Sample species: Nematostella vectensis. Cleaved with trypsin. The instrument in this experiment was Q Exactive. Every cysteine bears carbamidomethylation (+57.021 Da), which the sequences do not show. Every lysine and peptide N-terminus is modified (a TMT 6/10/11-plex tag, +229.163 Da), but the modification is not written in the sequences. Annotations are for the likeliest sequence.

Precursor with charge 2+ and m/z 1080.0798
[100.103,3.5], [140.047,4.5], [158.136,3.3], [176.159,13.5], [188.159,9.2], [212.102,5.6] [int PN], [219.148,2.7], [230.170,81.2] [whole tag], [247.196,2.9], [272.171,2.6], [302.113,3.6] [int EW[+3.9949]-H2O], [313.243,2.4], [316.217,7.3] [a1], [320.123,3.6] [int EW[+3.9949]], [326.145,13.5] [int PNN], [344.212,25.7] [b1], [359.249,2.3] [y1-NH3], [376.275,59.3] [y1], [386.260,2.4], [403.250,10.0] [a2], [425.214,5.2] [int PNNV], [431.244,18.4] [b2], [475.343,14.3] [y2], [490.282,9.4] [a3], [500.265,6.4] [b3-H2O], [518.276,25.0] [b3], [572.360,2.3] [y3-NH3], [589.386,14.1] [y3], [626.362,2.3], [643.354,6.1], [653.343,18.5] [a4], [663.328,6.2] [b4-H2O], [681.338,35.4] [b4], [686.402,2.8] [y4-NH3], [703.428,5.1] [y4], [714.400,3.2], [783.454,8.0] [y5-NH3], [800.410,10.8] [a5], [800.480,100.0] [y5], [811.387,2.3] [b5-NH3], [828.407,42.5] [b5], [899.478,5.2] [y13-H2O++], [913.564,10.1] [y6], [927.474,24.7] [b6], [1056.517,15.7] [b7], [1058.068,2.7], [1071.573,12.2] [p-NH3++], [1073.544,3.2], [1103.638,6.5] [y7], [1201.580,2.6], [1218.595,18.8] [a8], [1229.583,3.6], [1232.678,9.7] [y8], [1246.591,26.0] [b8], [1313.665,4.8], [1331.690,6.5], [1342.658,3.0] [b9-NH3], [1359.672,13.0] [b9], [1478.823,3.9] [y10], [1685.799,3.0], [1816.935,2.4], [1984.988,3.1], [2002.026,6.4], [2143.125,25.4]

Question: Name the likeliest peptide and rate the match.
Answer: NSSYFVEW[+3.9949]IPNNVK
ID confidence: probable

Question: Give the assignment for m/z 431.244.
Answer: The peak at m/z 431.244 comes from b2, that is, the first 2 residues (NS), charge 1+.

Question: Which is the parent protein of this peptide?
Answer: Tubulin beta chain (NEMVEDRAFT_v1g245773, A7SJX9), residues 337 to 350; it is shared, with other genes numbering 5.

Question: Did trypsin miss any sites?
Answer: There are none.

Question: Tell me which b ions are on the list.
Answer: b1, b2, b3, b4, b5, b6, b7, b8 and b9.